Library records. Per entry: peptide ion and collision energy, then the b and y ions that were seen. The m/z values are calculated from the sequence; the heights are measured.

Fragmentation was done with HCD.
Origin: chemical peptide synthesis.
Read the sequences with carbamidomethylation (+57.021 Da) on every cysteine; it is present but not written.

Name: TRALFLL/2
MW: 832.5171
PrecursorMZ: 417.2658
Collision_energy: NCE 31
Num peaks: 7
132.102 350 y(1)
245.186 90 y(2)
258.156 40 b(2)
329.193 40 b(3)
442.277 290 b(4)
589.346 999 b(5)
702.430 320 b(6)

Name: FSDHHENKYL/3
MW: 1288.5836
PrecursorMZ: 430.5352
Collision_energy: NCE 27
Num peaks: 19
132.102 130 y(1)
235.108 60 b(2)
295.165 290 y(2)
312.630 10 b(5) 2+
350.135 20 b(3)
402.206 100 y(6) 2+
423.260 50 y(3)
470.735 340 y(7) 2+
487.194 50 b(4)
498.220 130 b(8) 2+
528.249 170 y(8) 2+
537.303 50 y(4)
571.765 999 y(9) 2+
579.752 100 b(9) 2+
624.253 40 b(5)
666.346 80 y(5)
753.295 20 b(6)
803.405 160 y(6)
867.338 40 b(7)

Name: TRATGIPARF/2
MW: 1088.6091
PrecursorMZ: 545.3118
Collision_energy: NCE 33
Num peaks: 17
166.086 120 y(1)
258.156 190 b(2)
322.187 40 y(2)
329.193 40 b(3)
349.203 30 b(7) 2+
393.224 20 y(3)
430.241 50 b(4)
462.772 629 b(9) 2+
487.262 120 b(5)
490.277 490 y(4)
494.788 110 y(9) 2+
600.346 999 b(6)
603.361 70 y(5)
660.383 240 y(6)
761.430 350 y(7)
768.436 220 b(8)
832.468 919 y(8)

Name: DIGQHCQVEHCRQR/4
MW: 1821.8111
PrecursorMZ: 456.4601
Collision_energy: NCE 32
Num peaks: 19
175.119 80 y(1)
229.118 90 b(2)
303.178 20 y(2)
310.158 10 y(4) 2+
378.688 180 y(5) 2+
424.861 30 y(9) 3+
443.209 90 y(6) 2+
470.547 819 y(10) 3+
492.743 110 y(7) 2+
507.554 290 b(12) 3+
513.234 10 y(11) 3+
532.241 999 y(12) 3+
556.773 210 y(8) 2+
569.935 40 y(13) 3+
636.788 829 y(9) 2+
705.317 679 y(10) 2+
711.288 10 b(6)
756.368 10 y(5)
839.346 20 b(7)

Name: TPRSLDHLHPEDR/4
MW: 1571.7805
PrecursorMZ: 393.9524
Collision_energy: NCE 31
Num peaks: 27
175.119 250 y(1)
199.108 70 b(2)
258.624 999 y(4) 2+
290.146 300 y(2)
301.819 50 y(7) 3+
327.154 160 y(5) 2+
340.162 10 y(8) 3+
353.189 10 b(9) 3+
355.209 20 b(3)
383.696 40 y(6) 2+
404.209 120 b(7) 2+
419.188 500 y(3)
442.241 50 b(4)
452.225 130 y(7) 2+
458.901 30 y(11) 3+
460.751 30 b(8) 2+
491.252 440 y(12) 3+
509.739 60 y(8) 2+
516.241 939 y(4)
529.281 20 b(9) 2+
555.325 20 b(5)
609.797 20 y(10) 2+
653.300 240 y(5)
670.352 190 b(6)
766.384 50 y(6)
807.411 90 b(7)
920.495 110 b(8)

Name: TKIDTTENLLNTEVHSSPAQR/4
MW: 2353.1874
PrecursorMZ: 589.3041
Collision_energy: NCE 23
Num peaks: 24
230.150 64 b(2)
395.203 42 b(7) 2+
441.233 42 y(8) 2+
446.897 64 y(12) 3+
452.225 85 b(8) 2+
471.267 21 y(4)
505.754 21 y(9) 2+
508.767 128 b(9) 2+
522.606 21 y(14) 3+
556.278 191 y(10) 2+
558.299 21 y(5)
565.309 42 b(10) 2+
613.300 999 y(11) 2+
645.331 42 y(6)
660.356 42 b(6)
669.842 744 y(12) 2+
726.384 106 y(13) 2+
727.366 64 b(20) 3+
782.390 42 y(7)
783.405 170 y(14) 2+
789.399 64 b(7)
903.442 191 b(8)
1006.488 42 y(18) 2+
1016.526 128 b(9)

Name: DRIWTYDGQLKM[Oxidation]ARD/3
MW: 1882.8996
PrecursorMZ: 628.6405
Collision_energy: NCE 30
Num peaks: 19
134.045 71 y(1)
318.660 143 y(5) 2+
361.183 143 y(3)
375.202 214 y(6) 2+
385.219 71 b(3)
467.742 999 y(8) 2+
508.218 428 y(4)
525.256 71 y(9) 2+
571.299 214 b(4)
606.788 71 y(10) 2+
636.313 500 y(5)
672.346 285 b(5)
749.397 357 y(6)
806.893 71 y(13) 2+
835.410 214 b(6)
950.437 714 b(7)
1007.458 143 b(8)
1135.517 285 b(9)
1248.601 143 b(10)

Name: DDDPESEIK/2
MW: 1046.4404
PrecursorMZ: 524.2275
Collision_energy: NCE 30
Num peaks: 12
147.113 150 y(1)
231.061 609 b(2)
260.197 140 y(2)
346.088 280 b(3)
351.687 390 y(6) 2+
389.239 30 y(3)
409.201 70 y(7) 2+
476.271 160 y(4)
605.314 150 y(5)
702.367 999 y(6)
817.394 330 y(7)
932.421 50 y(8)

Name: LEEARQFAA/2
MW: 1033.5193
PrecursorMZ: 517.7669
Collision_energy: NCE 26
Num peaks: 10
161.092 200 y(2)
243.134 440 b(2)
372.177 90 b(3)
437.725 140 b(7) 2+
473.243 230 b(8) 2+
663.357 220 y(6)
727.373 130 b(6)
792.400 999 y(7)
874.442 230 b(7)
921.442 310 y(8)

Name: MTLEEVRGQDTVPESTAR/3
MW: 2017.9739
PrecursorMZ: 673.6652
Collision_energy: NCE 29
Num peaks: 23
175.119 50 y(1)
233.095 166 b(2)
330.669 450 y(6) 2+
434.236 117 y(4)
563.278 67 y(5)
580.274 50 b(10) 2+
630.798 83 b(11) 2+
658.831 67 y(12) 2+
660.331 999 y(6)
708.365 133 y(13) 2+
759.400 50 y(7)
772.887 266 y(14) 2+
837.408 516 y(15) 2+
860.447 83 y(8)
893.950 866 y(16) 2+
916.456 17 b(8)
944.474 433 y(17) 2+
975.474 33 y(9)
1044.514 17 b(9)
1159.541 50 b(10)
1160.554 33 y(11)
1260.589 83 b(11)
1359.657 83 b(12)

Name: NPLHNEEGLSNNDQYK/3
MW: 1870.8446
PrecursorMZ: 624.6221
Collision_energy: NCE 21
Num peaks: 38
147.113 100 y(1)
212.103 20 b(2)
310.176 110 y(2)
325.187 20 b(3)
334.156 20 y(5) 2+
353.169 40 b(6) 2+
391.177 80 y(6) 2+
417.691 190 b(7) 2+
434.693 400 y(7) 2+
446.201 290 b(8) 2+
462.246 30 b(4)
491.235 110 y(8) 2+
502.743 410 b(9) 2+
519.746 100 y(9) 2+
546.259 230 b(10) 2+
553.262 120 y(4)
576.289 20 b(5)
584.267 20 y(10) 2+
603.281 50 b(11) 2+
660.302 60 b(12) 2+
667.305 190 y(5)
705.331 60 b(6)
705.810 10 y(12) 2+
717.816 50 b(13) 2+
774.340 40 y(13) 2+
781.348 420 y(6)
781.845 50 b(14) 2+
830.882 40 y(14) 2+
834.374 150 b(7)
863.377 70 b(15) 2+
868.380 999 y(7)
879.408 40 y(15) 2+
891.396 529 b(8)
981.464 40 y(8)
1004.480 230 b(9)
1038.485 130 y(9)
1091.512 30 b(10)
1167.528 10 y(10)